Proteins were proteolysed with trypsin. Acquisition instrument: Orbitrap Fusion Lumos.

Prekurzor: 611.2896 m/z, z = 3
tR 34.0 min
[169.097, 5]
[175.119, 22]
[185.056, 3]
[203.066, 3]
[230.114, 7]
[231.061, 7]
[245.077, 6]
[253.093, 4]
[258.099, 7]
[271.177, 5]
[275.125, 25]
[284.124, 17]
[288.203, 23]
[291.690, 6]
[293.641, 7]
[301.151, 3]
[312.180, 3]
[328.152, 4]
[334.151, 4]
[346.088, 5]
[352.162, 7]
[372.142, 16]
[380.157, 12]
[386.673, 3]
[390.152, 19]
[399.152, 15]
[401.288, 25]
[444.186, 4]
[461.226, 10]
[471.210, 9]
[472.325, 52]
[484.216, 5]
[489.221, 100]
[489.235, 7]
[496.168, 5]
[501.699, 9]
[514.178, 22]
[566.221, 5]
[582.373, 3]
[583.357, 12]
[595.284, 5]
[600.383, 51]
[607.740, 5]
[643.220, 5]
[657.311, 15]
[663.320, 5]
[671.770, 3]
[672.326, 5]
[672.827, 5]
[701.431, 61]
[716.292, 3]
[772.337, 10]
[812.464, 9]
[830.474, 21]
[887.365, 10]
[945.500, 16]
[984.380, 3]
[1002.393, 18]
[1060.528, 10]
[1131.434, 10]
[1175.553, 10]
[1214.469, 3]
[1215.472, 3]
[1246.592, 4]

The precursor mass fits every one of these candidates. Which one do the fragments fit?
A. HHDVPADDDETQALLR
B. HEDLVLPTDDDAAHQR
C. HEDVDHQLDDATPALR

A.

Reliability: 99%
Explained peaks:
  175.119 y1
  288.203 y2
  401.288 y3
  472.325 y4
  600.383 y5
  701.431 y6
  830.474 y7
  945.500 y8
  1060.528 y9
  1175.553 y10
  1246.592 y11
  672.326 y12++
  275.125 b2
  390.152 b3
  489.221 b4
  293.641 b5++
  657.311 b6
  772.337 b7
  386.673 b7++
  887.365 b8
  444.186 b8++
  1002.393 b9
  501.699 b9++
  1131.434 b10
  566.221 b10++
  716.292 b13++
  271.177 y2-NH3
  583.357 y5-NH3
  812.464 y7-H2O
  663.320 y12-H2O++
  372.142 b3-H2O
  471.210 b4-H2O
  984.380 b9-H2O
  1214.469 b11-H2O
  607.740 b11-H2O++
  671.770 b12-H2O++
  461.226 a4
  169.097 internal PA
  203.066 internal DD-CO
  230.114 internal TQ
  231.061 internal DD
  245.077 internal DE
  253.093 internal HD
  284.124 internal PAD
  301.151 internal TQA
  346.088 internal DDD
  352.162 internal HDV
  399.152 internal PADD
  514.178 internal PADDD
  643.220 internal PADDDE
  672.827 y12++ iso1
  1215.472 b11-H2O iso1